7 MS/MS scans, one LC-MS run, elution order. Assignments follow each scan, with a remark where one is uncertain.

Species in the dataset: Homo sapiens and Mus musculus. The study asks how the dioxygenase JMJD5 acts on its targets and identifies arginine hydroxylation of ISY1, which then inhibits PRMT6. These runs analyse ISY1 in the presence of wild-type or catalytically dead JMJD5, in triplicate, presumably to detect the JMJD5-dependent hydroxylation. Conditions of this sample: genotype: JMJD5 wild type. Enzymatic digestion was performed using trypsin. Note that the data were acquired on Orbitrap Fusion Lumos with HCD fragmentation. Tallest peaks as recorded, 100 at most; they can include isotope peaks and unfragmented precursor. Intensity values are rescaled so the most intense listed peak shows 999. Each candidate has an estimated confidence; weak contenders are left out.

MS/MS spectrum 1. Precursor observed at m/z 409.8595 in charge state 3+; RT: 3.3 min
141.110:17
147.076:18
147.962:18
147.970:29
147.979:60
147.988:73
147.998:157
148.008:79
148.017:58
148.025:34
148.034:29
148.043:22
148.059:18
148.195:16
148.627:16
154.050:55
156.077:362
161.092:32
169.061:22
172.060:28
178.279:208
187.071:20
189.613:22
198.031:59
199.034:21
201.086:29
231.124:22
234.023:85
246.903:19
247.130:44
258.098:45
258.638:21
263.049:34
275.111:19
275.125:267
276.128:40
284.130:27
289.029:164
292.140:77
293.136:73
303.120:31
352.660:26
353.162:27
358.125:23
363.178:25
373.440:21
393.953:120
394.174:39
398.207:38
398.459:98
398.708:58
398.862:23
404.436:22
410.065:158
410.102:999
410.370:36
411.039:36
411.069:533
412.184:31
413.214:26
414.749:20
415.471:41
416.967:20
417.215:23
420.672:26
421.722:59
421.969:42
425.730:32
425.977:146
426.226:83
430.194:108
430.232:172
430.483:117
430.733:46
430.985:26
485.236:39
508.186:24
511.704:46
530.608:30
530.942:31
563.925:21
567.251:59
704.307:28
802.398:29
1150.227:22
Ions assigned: none made
Candidates, best first: unknown

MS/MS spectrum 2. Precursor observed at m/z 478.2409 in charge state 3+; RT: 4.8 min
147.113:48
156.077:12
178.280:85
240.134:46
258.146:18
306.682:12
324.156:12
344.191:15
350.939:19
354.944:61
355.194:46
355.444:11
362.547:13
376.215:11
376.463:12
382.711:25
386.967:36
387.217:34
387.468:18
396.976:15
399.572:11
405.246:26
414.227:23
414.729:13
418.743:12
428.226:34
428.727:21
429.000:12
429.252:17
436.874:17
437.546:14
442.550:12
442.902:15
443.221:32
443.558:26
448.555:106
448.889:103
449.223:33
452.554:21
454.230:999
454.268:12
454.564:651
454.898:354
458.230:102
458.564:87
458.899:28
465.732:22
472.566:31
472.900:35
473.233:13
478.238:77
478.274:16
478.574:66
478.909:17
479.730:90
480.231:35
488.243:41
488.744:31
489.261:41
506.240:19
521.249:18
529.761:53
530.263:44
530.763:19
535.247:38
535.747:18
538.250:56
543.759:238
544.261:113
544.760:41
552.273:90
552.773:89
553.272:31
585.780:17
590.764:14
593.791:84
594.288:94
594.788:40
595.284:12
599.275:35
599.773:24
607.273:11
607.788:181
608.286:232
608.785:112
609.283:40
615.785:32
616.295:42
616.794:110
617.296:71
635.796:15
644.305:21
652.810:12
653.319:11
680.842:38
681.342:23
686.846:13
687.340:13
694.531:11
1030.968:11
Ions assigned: none made
Candidates, best first: no reliable match

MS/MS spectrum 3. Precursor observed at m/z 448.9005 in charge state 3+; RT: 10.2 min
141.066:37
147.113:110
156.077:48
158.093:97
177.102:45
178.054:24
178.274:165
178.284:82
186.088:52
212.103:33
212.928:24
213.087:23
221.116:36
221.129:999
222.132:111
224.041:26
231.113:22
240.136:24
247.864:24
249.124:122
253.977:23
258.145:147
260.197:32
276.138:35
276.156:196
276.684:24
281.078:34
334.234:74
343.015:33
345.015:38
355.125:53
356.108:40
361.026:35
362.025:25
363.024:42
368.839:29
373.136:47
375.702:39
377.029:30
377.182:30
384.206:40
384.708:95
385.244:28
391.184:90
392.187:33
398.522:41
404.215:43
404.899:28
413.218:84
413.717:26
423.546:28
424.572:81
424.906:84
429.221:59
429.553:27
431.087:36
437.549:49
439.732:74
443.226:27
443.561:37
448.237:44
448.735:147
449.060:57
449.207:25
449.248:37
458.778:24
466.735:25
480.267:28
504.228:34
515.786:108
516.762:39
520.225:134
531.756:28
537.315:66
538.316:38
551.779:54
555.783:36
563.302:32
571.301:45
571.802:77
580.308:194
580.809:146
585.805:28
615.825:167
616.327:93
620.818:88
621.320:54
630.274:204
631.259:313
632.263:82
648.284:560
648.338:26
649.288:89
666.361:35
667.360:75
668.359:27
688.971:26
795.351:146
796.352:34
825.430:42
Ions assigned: [(147.113, "y1"), (260.197, "y2"), (480.267, "y7^2"), (515.786, "y8^2"), (580.308, "y9^2"), (615.825, "y10^2"), (186.088, "b2"), (571.301, "y9-H2O^2"), (158.093, "a2"), (443.226, "parent-NH3^3"), (443.561, "parent-NH3^3 isotope"), (580.809, "y9^2 isotope"), (616.327, "y10^2 isotope")]
Candidates, best first: {"NAEAERERELK": "strong"}
Precursor error: +0.2 ppm
Cleavages seen: 6 of 10
Protein: Structural maintenance of chromosomes protein 2 (SMC2, O95347)
Protein positions: 782-792
Probable second peptide in the scan: TFQEDEK (2+), giving b2 249.124, y2 276.156, b3 377.182, y3 391.184, y4 520.225, y5 648.284, y6 795.351

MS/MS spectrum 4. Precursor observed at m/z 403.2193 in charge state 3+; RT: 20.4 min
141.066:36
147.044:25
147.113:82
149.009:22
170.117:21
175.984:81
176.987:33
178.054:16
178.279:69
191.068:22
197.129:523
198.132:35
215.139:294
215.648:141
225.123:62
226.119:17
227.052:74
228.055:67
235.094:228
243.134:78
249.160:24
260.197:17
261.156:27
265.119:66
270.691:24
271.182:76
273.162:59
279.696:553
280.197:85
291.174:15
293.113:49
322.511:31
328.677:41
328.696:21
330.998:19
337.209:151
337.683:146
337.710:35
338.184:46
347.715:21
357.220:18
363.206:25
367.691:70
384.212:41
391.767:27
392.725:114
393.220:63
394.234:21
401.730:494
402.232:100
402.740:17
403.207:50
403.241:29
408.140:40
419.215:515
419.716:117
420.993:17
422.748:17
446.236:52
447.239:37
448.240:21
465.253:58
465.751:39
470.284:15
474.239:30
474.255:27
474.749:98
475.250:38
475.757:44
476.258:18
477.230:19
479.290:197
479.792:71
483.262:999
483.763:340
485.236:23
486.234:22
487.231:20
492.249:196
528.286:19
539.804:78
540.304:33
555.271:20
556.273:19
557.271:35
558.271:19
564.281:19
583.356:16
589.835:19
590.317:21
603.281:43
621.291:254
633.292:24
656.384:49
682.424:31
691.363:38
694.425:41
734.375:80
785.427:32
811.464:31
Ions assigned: [(147.113, "y1"), (279.696, "y4^2"), (337.209, "y5^2"), (483.262, "y7^2"), (322.511, "y7^3"), (539.804, "y8^2"), (243.134, "b2"), (271.182, "y4-NH3^2"), (656.384, "y5-NH3"), (328.696, "y5-NH3^2"), (785.427, "y6-NH3"), (392.725, "y6-H2O^2"), (393.220, "y6-NH3^2"), (474.255, "y7-H2O^2"), (474.749, "y7-NH3^2"), (225.123, "b2-H2O"), (215.139, "a2"), (265.119, "int. YE-CO"), (293.113, "int. YE"), (408.140, "int. YED"), (280.197, "y4^2 isotope"), (337.710, "y5^2 isotope"), (475.250, "y7-NH3^2 isotope"), (483.763, "y7^2 isotope"), (540.304, "y8^2 isotope")]
Candidates, best first: {"ELYEDVRRK": "strong"}
Precursor error: +0.3 ppm
Cleavages seen: 5 of 8

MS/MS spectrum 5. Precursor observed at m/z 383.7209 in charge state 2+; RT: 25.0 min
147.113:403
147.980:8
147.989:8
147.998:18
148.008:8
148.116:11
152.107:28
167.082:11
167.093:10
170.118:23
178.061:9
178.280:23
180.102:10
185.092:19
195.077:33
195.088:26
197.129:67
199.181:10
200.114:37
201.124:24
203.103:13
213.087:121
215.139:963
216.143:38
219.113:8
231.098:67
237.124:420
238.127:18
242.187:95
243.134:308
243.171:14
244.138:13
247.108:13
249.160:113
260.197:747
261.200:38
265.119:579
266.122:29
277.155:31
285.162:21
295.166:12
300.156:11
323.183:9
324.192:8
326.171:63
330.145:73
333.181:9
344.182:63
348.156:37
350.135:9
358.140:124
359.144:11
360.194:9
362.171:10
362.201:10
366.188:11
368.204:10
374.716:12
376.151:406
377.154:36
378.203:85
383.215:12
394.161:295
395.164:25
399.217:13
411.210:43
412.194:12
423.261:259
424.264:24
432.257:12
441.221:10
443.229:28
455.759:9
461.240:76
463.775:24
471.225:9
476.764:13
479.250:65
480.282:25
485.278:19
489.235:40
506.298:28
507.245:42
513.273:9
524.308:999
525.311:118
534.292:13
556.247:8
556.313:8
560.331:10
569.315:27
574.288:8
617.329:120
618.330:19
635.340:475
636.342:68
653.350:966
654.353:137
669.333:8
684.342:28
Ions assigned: none made
Candidates, best first: none found

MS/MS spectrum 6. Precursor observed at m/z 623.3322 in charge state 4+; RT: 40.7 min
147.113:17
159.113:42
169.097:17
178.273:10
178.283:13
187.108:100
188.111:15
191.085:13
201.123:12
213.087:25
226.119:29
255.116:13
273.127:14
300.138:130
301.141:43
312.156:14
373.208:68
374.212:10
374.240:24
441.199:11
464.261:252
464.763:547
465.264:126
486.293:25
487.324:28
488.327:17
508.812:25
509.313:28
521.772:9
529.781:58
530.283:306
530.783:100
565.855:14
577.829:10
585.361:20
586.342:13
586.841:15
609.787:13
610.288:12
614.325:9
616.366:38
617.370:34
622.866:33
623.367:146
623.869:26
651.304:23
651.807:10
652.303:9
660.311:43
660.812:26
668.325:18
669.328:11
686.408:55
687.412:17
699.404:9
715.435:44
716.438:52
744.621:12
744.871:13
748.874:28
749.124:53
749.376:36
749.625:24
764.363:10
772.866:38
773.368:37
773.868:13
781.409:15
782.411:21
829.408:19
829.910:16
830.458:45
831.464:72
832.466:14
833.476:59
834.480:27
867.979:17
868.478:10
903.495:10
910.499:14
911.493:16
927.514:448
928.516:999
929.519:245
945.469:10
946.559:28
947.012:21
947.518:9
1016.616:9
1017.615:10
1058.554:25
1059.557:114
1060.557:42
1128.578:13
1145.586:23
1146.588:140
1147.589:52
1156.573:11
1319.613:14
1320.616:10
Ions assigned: none made
Candidates, best first: none found
Part of the spectrum fits: VSMPDVELNLK (2+), giving y1 147.113, b2 187.108, y3 374.240, y4 487.324, y5 616.366, y6 715.435, y7 830.458, y8 927.514, y9 1058.554, y10 1145.586

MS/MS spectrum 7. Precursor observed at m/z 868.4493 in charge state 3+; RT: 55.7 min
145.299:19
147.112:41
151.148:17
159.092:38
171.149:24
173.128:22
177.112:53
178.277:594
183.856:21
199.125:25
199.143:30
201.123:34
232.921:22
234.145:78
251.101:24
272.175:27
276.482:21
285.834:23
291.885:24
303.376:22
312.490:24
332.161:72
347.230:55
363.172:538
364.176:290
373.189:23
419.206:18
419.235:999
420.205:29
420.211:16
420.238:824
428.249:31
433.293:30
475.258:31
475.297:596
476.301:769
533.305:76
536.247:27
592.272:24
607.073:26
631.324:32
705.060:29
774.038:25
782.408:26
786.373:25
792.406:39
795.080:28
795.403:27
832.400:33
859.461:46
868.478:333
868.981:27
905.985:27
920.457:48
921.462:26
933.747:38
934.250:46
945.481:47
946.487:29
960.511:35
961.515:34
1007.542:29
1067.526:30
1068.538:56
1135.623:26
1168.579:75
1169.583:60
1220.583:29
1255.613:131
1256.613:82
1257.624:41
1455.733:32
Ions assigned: none made
Candidates, best first: no reliable match
Part of the spectrum fits: YSVWIGGSILASLSTFQQMWISK (3+), giving y1 147.112, y2 234.145, b2 251.101, y3 347.230, y4 533.305, b4 536.247, y6 792.406, y9 1168.579, y10 1255.613, y12 1455.733